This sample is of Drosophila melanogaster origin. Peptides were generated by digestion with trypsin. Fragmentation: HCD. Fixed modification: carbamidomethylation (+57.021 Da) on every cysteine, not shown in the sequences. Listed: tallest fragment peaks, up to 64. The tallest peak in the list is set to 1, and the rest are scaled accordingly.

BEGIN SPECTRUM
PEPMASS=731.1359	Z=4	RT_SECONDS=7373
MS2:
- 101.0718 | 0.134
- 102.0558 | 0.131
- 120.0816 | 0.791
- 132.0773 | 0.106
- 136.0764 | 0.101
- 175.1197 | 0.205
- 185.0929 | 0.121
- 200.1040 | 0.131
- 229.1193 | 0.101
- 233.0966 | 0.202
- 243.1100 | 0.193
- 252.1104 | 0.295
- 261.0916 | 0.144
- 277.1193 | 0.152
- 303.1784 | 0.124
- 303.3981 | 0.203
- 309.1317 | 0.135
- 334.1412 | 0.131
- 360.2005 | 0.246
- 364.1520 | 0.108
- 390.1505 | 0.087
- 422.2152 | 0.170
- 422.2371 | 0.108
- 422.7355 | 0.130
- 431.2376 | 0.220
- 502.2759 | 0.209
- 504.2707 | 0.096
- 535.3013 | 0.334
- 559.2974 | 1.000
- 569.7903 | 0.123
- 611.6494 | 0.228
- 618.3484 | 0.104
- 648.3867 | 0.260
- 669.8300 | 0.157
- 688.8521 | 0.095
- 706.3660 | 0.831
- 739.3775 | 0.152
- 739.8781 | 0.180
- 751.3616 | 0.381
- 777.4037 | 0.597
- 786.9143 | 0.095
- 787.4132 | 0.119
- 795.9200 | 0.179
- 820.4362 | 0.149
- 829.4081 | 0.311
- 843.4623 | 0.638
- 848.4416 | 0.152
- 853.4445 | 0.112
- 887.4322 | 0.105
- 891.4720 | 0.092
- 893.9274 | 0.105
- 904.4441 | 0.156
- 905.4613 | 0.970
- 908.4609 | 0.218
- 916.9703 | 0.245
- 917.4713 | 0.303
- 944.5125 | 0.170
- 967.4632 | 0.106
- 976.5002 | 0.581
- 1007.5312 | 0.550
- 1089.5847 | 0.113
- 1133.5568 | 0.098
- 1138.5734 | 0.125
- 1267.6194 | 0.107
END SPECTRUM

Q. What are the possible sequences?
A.
1) NHGIILGDANKENTLNQLAGAAFGAAGQR (prob. 0.99)

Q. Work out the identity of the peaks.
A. imm. Q at 101.0718 | imm. E at 102.0558 | imm. F at 120.0816 | y1+ at 175.1197 | internal-AGA at 200.1040 | internal-NQ at 243.1100 | b2+ at 252.1104 | y2+ at 303.1784 | b3+ at 309.1317 | y3+ at 360.2005 | b4+ at 422.2152 | y4+ at 431.2376 | y5+ at 502.2759 | b5+ at 535.3013 | y6+ at 559.2974 | b17+++ at 611.6494 | b6+ at 648.3867 | b13++ at 688.8521 | y7+ at 706.3660 | b14++ at 739.3775 | b14++ iso1 at 739.8781 | y8+ at 777.4037 | b15-H2O++ at 786.9143 | b15-NH3++ at 787.4132 | b15++ at 795.9200 | b8+ at 820.4362 | y9+ at 848.4416 | b9+ at 891.4720 | y10+ at 905.4613 | b17-NH3++ at 908.4609 | b17++ at 916.9703 | b17++ iso1 at 917.4713 | y11+ at 976.5002 | y12+ at 1089.5847